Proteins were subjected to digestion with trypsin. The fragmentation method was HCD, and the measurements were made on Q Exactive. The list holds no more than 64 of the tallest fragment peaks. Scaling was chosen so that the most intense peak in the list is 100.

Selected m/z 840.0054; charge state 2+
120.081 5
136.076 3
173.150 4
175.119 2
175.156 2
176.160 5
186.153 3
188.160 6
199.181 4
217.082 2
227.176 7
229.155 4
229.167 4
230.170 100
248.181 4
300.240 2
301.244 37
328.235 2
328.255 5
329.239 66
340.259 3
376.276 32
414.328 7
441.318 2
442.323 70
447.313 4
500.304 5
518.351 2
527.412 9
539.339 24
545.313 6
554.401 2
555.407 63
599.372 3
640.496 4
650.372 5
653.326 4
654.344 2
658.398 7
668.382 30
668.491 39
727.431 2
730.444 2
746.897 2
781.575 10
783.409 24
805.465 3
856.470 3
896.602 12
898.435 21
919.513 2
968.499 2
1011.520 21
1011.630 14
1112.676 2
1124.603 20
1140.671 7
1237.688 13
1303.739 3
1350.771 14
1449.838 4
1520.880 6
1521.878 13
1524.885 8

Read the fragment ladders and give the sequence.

The precursor ion at m/z 840.0054 carries charge 2+, so its neutral mass is 1677.996 Da.

y ions, from the C-terminus, starting at water plus a proton (19.018):
y1 376.276: +357.258 = K(+229.16)
y2 539.339: +163.063 = Y
y3 668.382: +129.043 = E
y4 783.409: +115.027 = D
y5 898.435: +115.026 = D
y6 1011.520: +113.085 = L/I
y7 1124.603: +113.083 = L/I
y8 1237.688: +113.085 = L/I
y9 1350.771: +113.083 = L/I
Mass difference, last y ion to MH+: 328.23 = V with the terminal +229.16

b series, read from the N-terminus, beginning at a proton (1.007):
b1 329.239: +328.232 = V with the terminal +229.16
b2 442.323: +113.084 = L/I
b3 555.407: +113.084 = L/I
b4 668.491: +113.084 = L/I
b5 781.575: +113.084 = L/I
b6 896.602: +115.027 = D
b7 1011.630: +115.028 = D
b8 1140.671: +129.041 = E
b9 1303.739: +163.068 = Y
Gap from the last b ion to MH+ - H2O: 357.25 = K(+229.16)

For the matched peptide, (tmt)-VLLLIDDEYK(tmt), the calculated mass is 1677.996 Da. The mass differences alone cannot distinguish L from I.

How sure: 99%
Ion assignments: {"Imm-Y": 136.076, "internal LL-CO": 199.181, "internal LL": 227.176, "tag ion": 230.170, "a1": 301.244, "b1": 329.239, "internal LLL": 340.259, "y1": 376.276, "a2": 414.328, "b2": 442.323, "a3": 527.412, "y2": 539.339, "b3": 555.407, "a4": 640.496, "y3-H2O": 650.372, "y3": 668.382, "b4": 668.491, "b5": 781.575, "y4": 783.409, "b6": 896.602, "y5": 898.435, "y6": 1011.520, "b7": 1011.630, "a8": 1112.676, "y7": 1124.603, "b8": 1140.671, "y8": 1237.688, "b9": 1303.739, "y9": 1350.771}